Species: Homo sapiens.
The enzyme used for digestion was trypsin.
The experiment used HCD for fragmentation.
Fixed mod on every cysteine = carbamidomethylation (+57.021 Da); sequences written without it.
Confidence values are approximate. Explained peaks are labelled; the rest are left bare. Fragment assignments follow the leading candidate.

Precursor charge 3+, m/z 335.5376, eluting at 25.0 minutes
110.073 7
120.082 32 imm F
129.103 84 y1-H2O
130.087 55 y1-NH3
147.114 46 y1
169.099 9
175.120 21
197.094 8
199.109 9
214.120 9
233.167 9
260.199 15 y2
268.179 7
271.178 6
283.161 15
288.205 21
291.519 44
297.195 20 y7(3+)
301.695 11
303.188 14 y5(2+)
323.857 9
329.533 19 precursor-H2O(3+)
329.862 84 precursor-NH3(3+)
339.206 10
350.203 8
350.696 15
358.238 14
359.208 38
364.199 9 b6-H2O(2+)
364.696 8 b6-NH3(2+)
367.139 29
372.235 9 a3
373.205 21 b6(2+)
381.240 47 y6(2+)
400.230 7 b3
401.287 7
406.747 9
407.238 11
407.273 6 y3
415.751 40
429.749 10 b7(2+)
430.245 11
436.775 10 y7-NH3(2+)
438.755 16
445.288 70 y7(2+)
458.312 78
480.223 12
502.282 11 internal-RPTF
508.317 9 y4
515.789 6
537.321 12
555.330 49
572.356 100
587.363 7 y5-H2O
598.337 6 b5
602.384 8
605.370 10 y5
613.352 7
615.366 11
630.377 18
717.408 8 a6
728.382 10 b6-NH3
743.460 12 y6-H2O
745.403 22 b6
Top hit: N(deam)KRPTFLK
ID confidence: 99%
Runners-up: n/a
PTMs: deamidation on N1; Monoisotopic mass: 1003.5815 Da; Share of listed intensity explained: 49%; Cleavages seen: 7 of 7; From protein: Protein Wnt-7a (WNT7A, O00755); Protein positions: 246-253; Taxon: Homo sapiens; Order not fixed by the main ion series: none